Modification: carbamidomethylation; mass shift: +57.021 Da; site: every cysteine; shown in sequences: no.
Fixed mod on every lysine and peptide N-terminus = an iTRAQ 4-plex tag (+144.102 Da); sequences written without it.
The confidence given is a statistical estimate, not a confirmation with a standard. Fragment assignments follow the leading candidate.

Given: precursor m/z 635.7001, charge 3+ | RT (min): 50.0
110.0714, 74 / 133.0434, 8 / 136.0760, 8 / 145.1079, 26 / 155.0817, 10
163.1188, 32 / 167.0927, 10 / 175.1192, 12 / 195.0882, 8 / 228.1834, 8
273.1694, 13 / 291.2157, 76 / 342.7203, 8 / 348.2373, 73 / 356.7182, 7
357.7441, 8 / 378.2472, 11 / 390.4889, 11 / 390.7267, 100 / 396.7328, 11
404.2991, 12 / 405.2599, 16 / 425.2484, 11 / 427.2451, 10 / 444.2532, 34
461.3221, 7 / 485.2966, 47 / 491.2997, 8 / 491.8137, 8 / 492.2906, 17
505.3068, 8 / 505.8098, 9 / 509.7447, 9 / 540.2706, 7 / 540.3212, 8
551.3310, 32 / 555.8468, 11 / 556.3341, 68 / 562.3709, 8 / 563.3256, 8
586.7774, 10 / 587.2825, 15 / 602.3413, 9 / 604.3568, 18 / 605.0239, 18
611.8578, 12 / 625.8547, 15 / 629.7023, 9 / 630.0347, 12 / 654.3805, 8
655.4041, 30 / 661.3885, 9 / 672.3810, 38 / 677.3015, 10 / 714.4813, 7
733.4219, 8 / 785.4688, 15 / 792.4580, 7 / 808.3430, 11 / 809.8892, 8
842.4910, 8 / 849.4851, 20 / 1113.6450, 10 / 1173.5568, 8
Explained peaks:
291.22	y1
348.24	y2
485.30	y3
556.33	y4
655.40	y5
792.46	y6
396.73	y6^2
849.49	y7
425.25	y7^2
273.17	b1
672.38	b5
785.47	b6
842.49	b7
1113.65	b10
625.85	b11^2
427.25	b3-18
629.70	precursor-18^3
630.03	precursor-17^3
167.09	internal GH-28
195.09	internal GH
110.07	H immonium
145.11	tag ion
Suggested sequence: QATINIGTIGHVAHGK
Reliability: confident
Modified residues: only the fixed ones
Share of listed intensity explained: 51%
Cleavages seen: 11 of 15
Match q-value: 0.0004
Observed mass: 1904.078 Da

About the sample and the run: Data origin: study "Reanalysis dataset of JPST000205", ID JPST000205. The biological material was derived from Homo sapiens. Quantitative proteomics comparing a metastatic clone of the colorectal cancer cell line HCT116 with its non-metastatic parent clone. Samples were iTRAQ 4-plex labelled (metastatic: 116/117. Sample details: strain: HCT116; material: cells; health: colorectal cancer; itraq mix: metastatic clone (116, 117) vs non-metastatic parent clone (114, 115). Protein cleavage by trypsin. The measurements were made on LTQ Orbitrap Velos.